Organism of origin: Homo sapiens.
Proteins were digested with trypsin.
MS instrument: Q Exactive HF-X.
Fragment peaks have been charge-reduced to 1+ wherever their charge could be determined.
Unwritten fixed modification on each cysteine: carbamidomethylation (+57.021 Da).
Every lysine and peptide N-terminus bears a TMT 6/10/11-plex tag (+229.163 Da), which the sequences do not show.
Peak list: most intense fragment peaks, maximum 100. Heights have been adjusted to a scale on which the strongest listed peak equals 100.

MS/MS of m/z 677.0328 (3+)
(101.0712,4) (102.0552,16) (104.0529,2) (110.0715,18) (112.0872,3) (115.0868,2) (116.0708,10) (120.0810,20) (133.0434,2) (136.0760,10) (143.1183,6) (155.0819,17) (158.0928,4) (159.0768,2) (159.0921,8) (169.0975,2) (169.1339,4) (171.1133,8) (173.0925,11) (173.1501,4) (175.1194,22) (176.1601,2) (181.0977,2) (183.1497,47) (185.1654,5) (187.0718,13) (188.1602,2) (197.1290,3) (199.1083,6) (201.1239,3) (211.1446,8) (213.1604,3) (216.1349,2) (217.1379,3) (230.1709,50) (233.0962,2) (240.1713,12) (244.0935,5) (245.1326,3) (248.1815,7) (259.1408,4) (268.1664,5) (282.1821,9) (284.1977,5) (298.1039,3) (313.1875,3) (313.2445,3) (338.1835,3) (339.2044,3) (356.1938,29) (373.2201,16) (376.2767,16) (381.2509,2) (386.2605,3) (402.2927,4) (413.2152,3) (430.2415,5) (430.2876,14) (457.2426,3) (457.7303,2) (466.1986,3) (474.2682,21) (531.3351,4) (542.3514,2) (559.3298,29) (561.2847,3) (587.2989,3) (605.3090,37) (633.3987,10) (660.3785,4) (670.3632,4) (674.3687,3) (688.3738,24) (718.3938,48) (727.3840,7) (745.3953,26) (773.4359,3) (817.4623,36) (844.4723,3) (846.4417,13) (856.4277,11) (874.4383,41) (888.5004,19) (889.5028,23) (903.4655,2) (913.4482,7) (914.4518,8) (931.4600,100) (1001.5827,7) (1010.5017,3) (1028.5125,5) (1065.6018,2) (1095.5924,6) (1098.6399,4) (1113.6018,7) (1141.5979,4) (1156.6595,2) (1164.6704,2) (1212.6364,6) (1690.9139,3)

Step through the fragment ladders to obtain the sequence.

The 3+ precursor at m/z 677.0328 corresponds to a neutral mass of 2028.077 Da.

y ladder, starting at 19.018 for water plus a proton, read from the C-terminus:
y1 175.1194: +156.1016 = R
y3 373.2201: +198.1007 = perhaps P + T (order unknown)
y4 474.2682: +101.0481 = T
y5 605.3090: +131.0408 = M
y6 718.3938: +113.0848 = L/I
y7 817.4623: +99.0685 = V
y8 888.5004: +71.0381 = A
y9 1001.5827: +113.0823 = L/I
y10 1098.6399: +97.0572 = P
From the end of the y ladder to the whole peptide (MH+): 930.44 = a gap, left open

b series read N-terminus first; origin at a proton (1.007):
b2 430.2876: +429.2803 = perhaps L/I + S, or T + V, after taking off the terminal +229.16 (order unknown)
b3 559.3298: +129.0422 = E
b4 688.3738: +129.0440 = E
b5 745.3953: +57.0215 = G
b6 874.4383: +129.0430 = E
b7 931.4600: +57.0217 = G
b8 1028.5125: +97.0525 = P
b9 1141.5979: +113.0854 = L/I
b10 1212.6364: +71.0385 = A

What the steps support is [429.2803]EEGEGPLAVLMT[198.1007]R; they leave the rest open. L is written for L/I.

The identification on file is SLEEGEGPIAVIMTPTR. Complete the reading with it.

429.2803 Da is (tmt)-SL, whose residues add up to 429.279.
198.1007 Da is PT, whose residues add up to 198.100.
Whole peptide: calculated 2028.076 Da, measured 2028.077.

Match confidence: firm
Ion assignments: {"imm. E": 102.06, "imm. M": 104.05, "imm. R-17": 112.09, "int AV-28": 143.12, "int GP": 155.08, "y1-17": 158.09, "int EG-28": 159.08, "int AV": 171.11, "y1": 175.12, "int TP-18": 181.10, "int PI-28": 183.15, "int VI-28": 185.17, "int EG": 187.07, "int TP": 199.11, "int PI": 211.14, "int VI": 213.16, "int IM-28": 217.14, "intact tag": 230.17, "int MT": 233.10, "int GEG": 244.09, "int IM": 245.13, "y2-17": 259.14, "int GPI": 268.17, "int PIA": 282.18, "int IAV": 284.20, "int GPIA": 339.20, "y3-17": 356.19, "y3": 373.22, "int PIAV": 381.25, "a2": 402.29, "b2": 430.29, "y4-17": 457.24, "y4": 474.27, "a3": 531.34, "b3": 559.33, "y5-18": 587.30, "y5": 605.31, "a4": 660.38, "b4-18": 670.36, "b4": 688.37, "y6": 718.39, "b5-18": 727.38, "b5": 745.40, "y7": 817.46, "a6": 846.44, "b6-18": 856.43, "b6": 874.44, "y8": 888.50, "a7": 903.47, "b7-18": 913.45, "b7-18 M+1": 914.45, "b7": 931.46, "y9": 1001.58, "b8-18": 1010.50, "b8": 1028.51, "y10": 1098.64, "a9": 1113.60, "b9": 1141.60, "b10": 1212.64}